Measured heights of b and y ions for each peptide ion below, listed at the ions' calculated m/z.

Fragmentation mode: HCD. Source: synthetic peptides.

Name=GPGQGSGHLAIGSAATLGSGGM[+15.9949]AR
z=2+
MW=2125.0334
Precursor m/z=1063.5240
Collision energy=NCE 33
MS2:
155.081 11 b2,
175.119 34 y1,
246.156 18 y2,
340.162 15 b4,
651.288 27 y7,
678.295 82 b8,
764.372 22 y8,
791.379 88 b9,
862.417 82 b10,
865.420 15 y9,
865.436 15 y19²⁺,
975.501 74 b11,
1007.494 15 y11,
1032.522 100 b12,
1094.526 15 y12,
1151.547 89 y13,
1264.631 44 y14,
1335.669 52 y15,
1448.753 25 y16

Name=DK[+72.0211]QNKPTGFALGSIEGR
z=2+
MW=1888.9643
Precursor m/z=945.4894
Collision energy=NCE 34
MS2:
175.119 16 y1,
232.140 11 y2,
316.150 25 b2,
444.209 13 b3,
558.252 4 b4,
618.321 8 y6,
666.867 5 y13²⁺,
723.889 4 y14²⁺,
731.405 5 y7,
802.442 5 y8,
887.976 4 y16²⁺,
1006.532 7 y10,
1107.579 7 y11,
1204.632 100 y12,
1332.727 6 y13,
1446.770 8 y14

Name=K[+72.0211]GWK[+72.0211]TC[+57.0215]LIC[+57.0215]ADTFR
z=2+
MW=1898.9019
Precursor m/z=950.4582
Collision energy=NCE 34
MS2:
175.119 100 y1,
258.145 57 b2,
322.187 9 y2,
423.235 69 y3,
444.224 70 b3,
538.262 12 y4,
609.299 14 y5,
644.340 15 b4,
769.330 12 y6

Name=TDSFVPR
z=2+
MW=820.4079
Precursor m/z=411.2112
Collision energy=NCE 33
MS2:
175.119 54 y1,
217.082 35 b2,
272.172 49 y2,
304.114 4 b3,
371.240 29 y3,
518.309 30 y4,
605.341 100 y5,
720.367 26 y6

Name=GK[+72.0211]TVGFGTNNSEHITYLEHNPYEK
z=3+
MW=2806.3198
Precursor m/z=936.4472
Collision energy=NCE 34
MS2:
147.113 13 y1,
258.145 100 b2,
276.155 12 y2,
359.193 74 b3,
360.190 10 b7²⁺,
439.219 6 y3,
536.271 83 y4,
650.314 30 y5,
662.351 5 b6,
787.373 21 y6,
916.416 16 y7,
937.439 54 y15²⁺,
994.461 9 y16²⁺,
1029.500 14 y8,
1044.985 6 y17²⁺,
1073.495 29 y18²⁺,
1147.030 12 y19²⁺,
1175.540 69 y20²⁺,
1192.563 13 y9,
1225.075 16 y21²⁺,
1275.598 21 y22²⁺,
1293.611 39 y10,
1406.695 13 y11,
1543.754 14 y12,
1672.797 10 y13

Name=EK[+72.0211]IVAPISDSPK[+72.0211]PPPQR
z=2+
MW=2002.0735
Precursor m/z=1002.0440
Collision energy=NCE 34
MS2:
175.119 7 y1,
330.166 43 b2,
400.230 3 y3,
443.250 26 b3,
497.283 4 y4,
542.318 6 b4,
594.336 38 y5,
613.356 3 b5,
695.870 1 y12²⁺,
891.505 12 y7,
978.537 27 y8,
1093.564 5 y9,
1180.596 13 y10,
1293.680 4 y11,
1390.733 100 y12,
1461.770 33 y13,
1560.838 18 y14,
1673.922 6 y15

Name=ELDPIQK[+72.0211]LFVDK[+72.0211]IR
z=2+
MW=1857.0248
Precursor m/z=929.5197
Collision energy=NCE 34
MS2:
175.119 41 y1,
243.134 7 b2,
288.203 9 y2,
358.161 3 b3,
455.214 5 b4,
488.319 50 y3,
603.346 35 y4,
702.414 38 y5,
702.417 38 y10²⁺,
750.943 7 y11²⁺,
849.483 92 y6,
896.472 5 b7,
962.567 100 y7,
1162.683 87 y8,
1290.742 78 y9,
1403.826 14 y10,
1500.878 31 y11,
1615.905 6 y12

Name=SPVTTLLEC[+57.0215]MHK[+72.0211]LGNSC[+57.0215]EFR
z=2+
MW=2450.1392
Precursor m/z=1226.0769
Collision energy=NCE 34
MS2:
175.119 85 y1,
185.092 57 b2,
284.160 100 b3,
322.187 74 y2,
385.208 44 b4,
486.256 32 b5,
599.340 53 b6,
712.424 26 b7,
841.467 19 b8,
869.357 47 y7,
1639.818 29 b14

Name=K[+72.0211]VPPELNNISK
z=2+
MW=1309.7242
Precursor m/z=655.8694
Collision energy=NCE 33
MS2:
147.113 22 y1,
234.145 12 y2,
300.192 14 b2,
457.751 29 y8²⁺,
461.272 2 y4,
506.277 96 y9²⁺,
575.315 6 y5,
688.399 14 y6,
817.441 16 y7,
914.494 30 y8,
1011.547 100 y9

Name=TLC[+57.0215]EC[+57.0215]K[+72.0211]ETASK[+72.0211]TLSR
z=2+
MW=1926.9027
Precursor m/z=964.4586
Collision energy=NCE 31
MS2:
175.119 16 y1,
215.139 34 b2,
262.151 36 y2,
375.235 27 y3,
468.261 1 y8²⁺,
476.283 60 y4,
497.204 1 b7²⁺,
632.841 1 y10²⁺,
676.399 24 y5,
763.431 64 y6,
777.345 1 b12²⁺,
834.468 53 y7,
935.516 86 y8,
993.402 1 b7,
1064.558 100 y9,
1094.449 2 b8,
1165.486 1 b9,
1252.518 1 b10,
1264.674 37 y10

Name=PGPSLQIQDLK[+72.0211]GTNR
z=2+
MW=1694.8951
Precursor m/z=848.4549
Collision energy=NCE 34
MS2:
155.081 29 b2,
175.119 45 y1,
252.134 4 b3,
289.162 6 y2,
339.166 22 b4,
390.210 6 y3,
447.231 41 y4,
452.250 16 b5,
580.309 21 b6,
647.347 26 y5,
693.393 12 b7,
760.431 61 y6,
771.418 7 y13²⁺,
821.452 5 b8,
875.458 39 y7,
936.479 10 b9,
1003.517 100 y8,
1116.601 83 y9,
1244.659 72 y10,
1357.743 30 y11,
1444.775 21 y12,
1541.828 6 y13,
1598.850 10 y14

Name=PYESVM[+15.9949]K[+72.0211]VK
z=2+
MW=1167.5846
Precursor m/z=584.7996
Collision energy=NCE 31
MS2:
147.113 22 y1,
246.181 12 y2,
261.123 58 b2,
390.166 25 b3,
446.297 9 y3,
536.273 15 y8²⁺,
576.266 75 b5,
593.333 16 y4,
692.401 9 y5,
779.433 33 y6,
908.476 100 y7,
923.418 3 b7,
1071.539 32 y8